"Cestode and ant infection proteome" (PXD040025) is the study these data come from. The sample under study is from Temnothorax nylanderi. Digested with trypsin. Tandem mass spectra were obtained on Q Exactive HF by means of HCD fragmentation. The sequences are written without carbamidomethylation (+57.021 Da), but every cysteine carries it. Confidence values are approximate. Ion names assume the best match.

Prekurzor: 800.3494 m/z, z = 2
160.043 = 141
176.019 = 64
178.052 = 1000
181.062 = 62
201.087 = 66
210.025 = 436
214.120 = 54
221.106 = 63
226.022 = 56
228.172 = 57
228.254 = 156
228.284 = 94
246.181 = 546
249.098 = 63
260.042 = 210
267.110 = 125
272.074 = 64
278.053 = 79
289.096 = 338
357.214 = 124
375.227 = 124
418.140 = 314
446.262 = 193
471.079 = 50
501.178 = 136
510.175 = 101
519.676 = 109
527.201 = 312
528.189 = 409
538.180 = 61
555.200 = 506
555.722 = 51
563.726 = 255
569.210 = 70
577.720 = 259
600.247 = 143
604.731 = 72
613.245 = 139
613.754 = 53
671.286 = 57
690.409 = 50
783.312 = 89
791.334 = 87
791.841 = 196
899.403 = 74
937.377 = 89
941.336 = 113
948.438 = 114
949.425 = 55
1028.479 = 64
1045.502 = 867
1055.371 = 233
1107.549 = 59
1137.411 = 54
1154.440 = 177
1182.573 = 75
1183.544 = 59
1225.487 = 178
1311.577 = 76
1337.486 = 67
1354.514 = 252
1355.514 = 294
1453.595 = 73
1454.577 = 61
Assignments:
ion	m/z
y2	246.18
y3	375.23
y4	446.26
y8	948.44
y9	1045.50
y10	1182.57
y11	1311.58
b2	289.10
b3	418.14
b4	555.20
b7	941.34
b8	1055.37
b8^2	528.19
b9	1154.44
b9^2	577.72
b10	1225.49
b10^2	613.25
b11	1354.51
b12	1453.60
y2-H2O	228.17
y3-H2O	357.21
y9-NH3	1028.48
b2-NH3	272.07
b4-NH3	538.18
b8-NH3^2	519.68
b9-NH3	1137.41
b9-NH3^2	569.21
b10-NH3^2	604.73
b11-NH3	1337.49
precursor-H2O^2	791.33
precursor-NH3^2	791.84
int(AE)	201.09
int(NV)	214.12
int(EH-H2O)	249.10
int(EH)	267.11
int(PCEN)	501.18
int(PCENV)	600.25
int(PCENVA)	671.29
b11 iso1	1355.51
Candidate sequences:
1. CQEHPCENVAEVK [firm]
Modifications: only the fixed ones | Elemental formula: C64H102N20O24S2 | Calculated mass: 1598.6817 Da | Bonds covered: 10 of 12 | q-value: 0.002 | Measured neutral mass: 1598.684 Da | Order taken from the database: C1-Q2, C6-E7